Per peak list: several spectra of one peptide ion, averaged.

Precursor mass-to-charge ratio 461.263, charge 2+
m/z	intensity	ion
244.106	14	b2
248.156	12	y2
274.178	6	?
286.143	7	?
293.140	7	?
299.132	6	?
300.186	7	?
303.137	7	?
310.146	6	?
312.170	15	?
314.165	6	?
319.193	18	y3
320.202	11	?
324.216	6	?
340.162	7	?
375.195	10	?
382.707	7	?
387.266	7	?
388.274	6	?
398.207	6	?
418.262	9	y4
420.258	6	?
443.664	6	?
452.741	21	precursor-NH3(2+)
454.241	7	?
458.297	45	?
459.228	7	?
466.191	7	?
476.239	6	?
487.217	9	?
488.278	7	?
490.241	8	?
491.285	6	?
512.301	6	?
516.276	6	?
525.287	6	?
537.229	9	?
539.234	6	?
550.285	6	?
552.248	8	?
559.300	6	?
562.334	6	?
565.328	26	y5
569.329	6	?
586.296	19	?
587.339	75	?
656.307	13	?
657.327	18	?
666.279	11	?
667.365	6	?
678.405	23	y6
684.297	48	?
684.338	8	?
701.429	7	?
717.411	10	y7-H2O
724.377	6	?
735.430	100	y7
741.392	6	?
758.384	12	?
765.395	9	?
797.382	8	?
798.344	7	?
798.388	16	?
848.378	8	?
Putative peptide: WGLFVATK
Assignment confidence: 0.99
Calculated mass: 920.5120 Da
Backbone bonds with an ion: 6 of 7
Order not fixed by the main ion series: T7-K8

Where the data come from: Sample from Zea mays. Fragmentation mode: CID.